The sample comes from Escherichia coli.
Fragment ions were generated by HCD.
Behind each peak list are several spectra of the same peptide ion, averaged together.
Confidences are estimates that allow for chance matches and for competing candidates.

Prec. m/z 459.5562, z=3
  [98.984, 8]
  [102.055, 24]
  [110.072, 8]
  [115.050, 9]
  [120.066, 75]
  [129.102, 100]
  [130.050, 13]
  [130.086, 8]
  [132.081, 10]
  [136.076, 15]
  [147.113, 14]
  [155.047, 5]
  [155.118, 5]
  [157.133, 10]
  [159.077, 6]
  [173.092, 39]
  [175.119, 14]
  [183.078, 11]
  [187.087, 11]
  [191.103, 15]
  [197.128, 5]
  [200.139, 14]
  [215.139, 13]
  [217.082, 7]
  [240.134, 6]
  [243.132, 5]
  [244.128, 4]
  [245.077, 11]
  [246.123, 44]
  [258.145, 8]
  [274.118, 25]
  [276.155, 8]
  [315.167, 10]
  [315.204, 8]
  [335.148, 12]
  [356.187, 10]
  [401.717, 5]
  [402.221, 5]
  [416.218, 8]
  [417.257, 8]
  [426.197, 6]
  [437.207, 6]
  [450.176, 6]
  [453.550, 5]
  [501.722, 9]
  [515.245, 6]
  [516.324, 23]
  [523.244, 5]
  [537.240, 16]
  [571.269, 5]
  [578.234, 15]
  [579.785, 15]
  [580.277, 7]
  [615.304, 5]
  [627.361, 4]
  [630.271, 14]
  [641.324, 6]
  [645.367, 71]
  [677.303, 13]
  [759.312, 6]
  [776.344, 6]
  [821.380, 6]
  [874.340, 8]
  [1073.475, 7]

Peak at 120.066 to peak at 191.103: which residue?
Observed difference: 71.037. Matching residue: alanine (A). Residue mass: 71.037.

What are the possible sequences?
AKDEADEKDAIAT (prob. 0.99)

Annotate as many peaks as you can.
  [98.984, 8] none
  [102.055, 24] y1-H2O
  [110.072, 8] none
  [115.050, 9] none
  [120.066, 75] y1
  [129.102, 100] none
  [130.050, 13] none
  [130.086, 8] none
  [132.081, 10] none
  [136.076, 15] none
  [147.113, 14] none
  [155.047, 5] none
  [155.118, 5] none
  [157.133, 10] none
  [159.077, 6] none
  [173.092, 39] y2-H2O
  [175.119, 14] none
  [183.078, 11] none
  [187.087, 11] none
  [191.103, 15] y2
  [197.128, 5] none
  [200.139, 14] b2
  [215.139, 13] none
  [217.082, 7] none
  [240.134, 6] none
  [243.132, 5] none
  [244.128, 4] none
  [245.077, 11] none
  [246.123, 44] none
  [258.145, 8] none
  [274.118, 25] none
  [276.155, 8] none
  [315.167, 10] b3
  [315.204, 8] none
  [335.148, 12] none
  [356.187, 10] none
  [401.717, 5] none
  [402.221, 5] none
  [416.218, 8] none
  [417.257, 8] none
  [426.197, 6] b4-H2O
  [437.207, 6] none
  [450.176, 6] none
  [453.550, 5] prec-H2O+++
  [501.722, 9] b9++
  [515.245, 6] b5
  [516.324, 23] none
  [523.244, 5] none
  [537.240, 16] b10++
  [571.269, 5] none
  [578.234, 15] none
  [579.785, 15] none
  [580.277, 7] none
  [615.304, 5] none
  [627.361, 4] none
  [630.271, 14] b6
  [641.324, 6] none
  [645.367, 71] none
  [677.303, 13] none
  [759.312, 6] b7
  [776.344, 6] none
  [821.380, 6] none
  [874.340, 8] none
  [1073.475, 7] b10